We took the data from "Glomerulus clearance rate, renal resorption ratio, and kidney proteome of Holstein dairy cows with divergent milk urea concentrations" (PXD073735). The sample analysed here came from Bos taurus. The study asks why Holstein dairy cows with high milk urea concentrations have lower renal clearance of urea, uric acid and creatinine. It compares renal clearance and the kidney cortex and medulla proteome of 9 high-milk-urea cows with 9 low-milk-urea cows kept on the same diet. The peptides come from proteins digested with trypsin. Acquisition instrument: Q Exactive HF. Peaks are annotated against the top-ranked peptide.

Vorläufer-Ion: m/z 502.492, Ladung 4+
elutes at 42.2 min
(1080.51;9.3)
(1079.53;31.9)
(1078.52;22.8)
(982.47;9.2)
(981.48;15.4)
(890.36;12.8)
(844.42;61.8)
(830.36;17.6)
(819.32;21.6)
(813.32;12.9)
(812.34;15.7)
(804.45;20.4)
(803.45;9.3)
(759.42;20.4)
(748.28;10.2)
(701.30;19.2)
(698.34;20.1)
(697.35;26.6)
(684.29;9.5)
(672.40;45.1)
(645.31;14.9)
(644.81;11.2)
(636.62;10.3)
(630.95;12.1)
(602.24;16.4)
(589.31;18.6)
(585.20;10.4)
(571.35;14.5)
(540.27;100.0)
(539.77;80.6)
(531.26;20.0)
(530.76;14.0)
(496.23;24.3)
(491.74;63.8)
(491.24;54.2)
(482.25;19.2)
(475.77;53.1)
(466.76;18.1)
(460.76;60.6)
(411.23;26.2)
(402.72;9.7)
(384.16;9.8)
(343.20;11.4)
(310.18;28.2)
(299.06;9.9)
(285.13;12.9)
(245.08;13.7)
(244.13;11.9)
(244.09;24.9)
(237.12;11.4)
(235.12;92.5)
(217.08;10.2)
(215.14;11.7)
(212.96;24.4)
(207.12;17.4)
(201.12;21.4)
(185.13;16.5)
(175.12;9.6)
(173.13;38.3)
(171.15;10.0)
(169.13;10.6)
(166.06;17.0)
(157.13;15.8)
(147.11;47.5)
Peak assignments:
147.11,y_1
285.13,b_5-17^2
310.18,y_2
343.20,b_3
411.23,y_3
482.25,y_4
491.24,y_8^2
530.76,y_9-18^2
531.26,y_9-17^2
539.77,y_9^2
540.27,y_9^2 iso1
589.31,y_10^2
636.62,y_16^3
644.81,y_11-18^2
645.31,y_11-17^2
684.29,b_6-17
697.35,y_6
701.30,b_6
812.34,b_7-18
813.32,b_7-17
830.36,b_7
844.42,y_7
981.48,y_8
1078.52,y_9
Sequences that fit:
1. VKDENDQ[Deamidated]VPHFSQATYK (moderate)
2. VKDEN[Deamidated]DQVPHFSQATYK (very weak)
The fragments leave the site open.
From protein: Cadherin-16 (CDH16, Q5E9G7)
Position in protein: 116-132
Organism: Bos taurus